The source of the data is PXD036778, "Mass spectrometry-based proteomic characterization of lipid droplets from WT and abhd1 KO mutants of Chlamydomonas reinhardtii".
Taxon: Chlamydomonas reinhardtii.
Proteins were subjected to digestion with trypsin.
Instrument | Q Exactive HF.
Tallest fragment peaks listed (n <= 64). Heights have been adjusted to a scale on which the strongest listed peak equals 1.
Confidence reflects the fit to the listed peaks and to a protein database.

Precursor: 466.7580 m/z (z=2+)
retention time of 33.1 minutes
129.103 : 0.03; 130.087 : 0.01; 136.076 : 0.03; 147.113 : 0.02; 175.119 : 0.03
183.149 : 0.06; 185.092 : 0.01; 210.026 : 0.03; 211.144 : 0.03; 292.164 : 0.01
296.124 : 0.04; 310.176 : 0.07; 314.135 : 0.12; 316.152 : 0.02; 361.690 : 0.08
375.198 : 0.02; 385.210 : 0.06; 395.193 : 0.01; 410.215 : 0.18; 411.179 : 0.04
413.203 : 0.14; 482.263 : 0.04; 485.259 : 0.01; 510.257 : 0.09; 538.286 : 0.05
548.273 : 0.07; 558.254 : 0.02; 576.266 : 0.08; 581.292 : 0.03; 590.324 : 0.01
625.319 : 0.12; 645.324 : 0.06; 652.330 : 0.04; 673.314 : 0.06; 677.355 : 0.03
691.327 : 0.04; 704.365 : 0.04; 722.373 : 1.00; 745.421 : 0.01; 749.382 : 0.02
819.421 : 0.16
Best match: LPPSEVYK - 99%
Modified residues: none
Chemical formula: C44H69N9O13
Calculated mass: 931.5015 Da
Intensity explained: 79%
Bonds covered: 6 of 7
Precursor neutral mass: 931.501 Da
Marked peaks: 129.10 [y1-H2O]; 130.09 [y1-NH3]; 136.08 [imm Y]; 147.11 [y1]; 183.15 [a2]; 185.09 [int. PS]; 211.14 [b2]; 292.16 [y2-H2O]; 296.12 [int. PSE-H2O]; 310.18 [y2]; 314.14 [int. PSE]; 316.15 [int. SEV]; 361.69 [y6(2+)]; 410.22 [y7(2+)]; 413.20 [int. PSEV]; 510.26 [int. PPSEV]; 538.29 [y4]; 576.27 [int. PSEVY]; 625.32 [y5]; 704.37 [y6-H2O]; 722.37 [y6]; 819.42 [y7]